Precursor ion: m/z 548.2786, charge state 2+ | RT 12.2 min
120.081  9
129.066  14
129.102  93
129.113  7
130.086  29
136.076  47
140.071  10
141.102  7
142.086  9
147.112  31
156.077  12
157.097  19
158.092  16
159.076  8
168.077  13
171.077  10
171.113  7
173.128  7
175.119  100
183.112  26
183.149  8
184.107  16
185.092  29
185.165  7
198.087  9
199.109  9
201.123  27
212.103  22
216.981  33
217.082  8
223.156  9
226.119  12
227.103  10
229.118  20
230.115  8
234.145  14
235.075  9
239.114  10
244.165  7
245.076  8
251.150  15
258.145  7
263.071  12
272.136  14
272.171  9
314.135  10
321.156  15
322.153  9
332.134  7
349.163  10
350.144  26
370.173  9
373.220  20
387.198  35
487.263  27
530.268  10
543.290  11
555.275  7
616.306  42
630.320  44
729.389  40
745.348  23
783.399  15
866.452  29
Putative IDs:
1. QTHLENPTR: near certain
PTMs: none | Elemental formula: C45H74N16O16 | Theoretical neutral mass: 1094.5469 Da | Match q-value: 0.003 | From protein: Transcription factor E3 (Tfe3, Q64092) | Location: 179-187 | Protein's organism: Mus musculus | Precursor neutral mass: 1094.543 Da | Termini: one end was not made by the enzyme | Order not shown by the fragments: Q1-T2, P7-T8
Fragment ions:
- imm R, 129.113
- y(1)-NH3, 158.092
- y(1), 175.119
- b(2)-H2O, 212.103
- b(2), 230.115
- b(3)-H2O, 349.163
- b(3)-NH3, 350.144
- y(3), 373.220
- y(4), 487.263
- y(5), 616.306
- y(6), 729.389
- y(7), 866.452

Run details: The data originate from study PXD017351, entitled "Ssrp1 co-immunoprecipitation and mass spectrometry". The specimen is from Mus musculus. The sample: strain: E14 embryonic stem cells; material: cells; treatment: bait: 3HA-Ssrp1; extract: anti-HA immunoprecipitation. Enzyme: trypsin. Instrument: Q Exactive (fragmentation by HCD).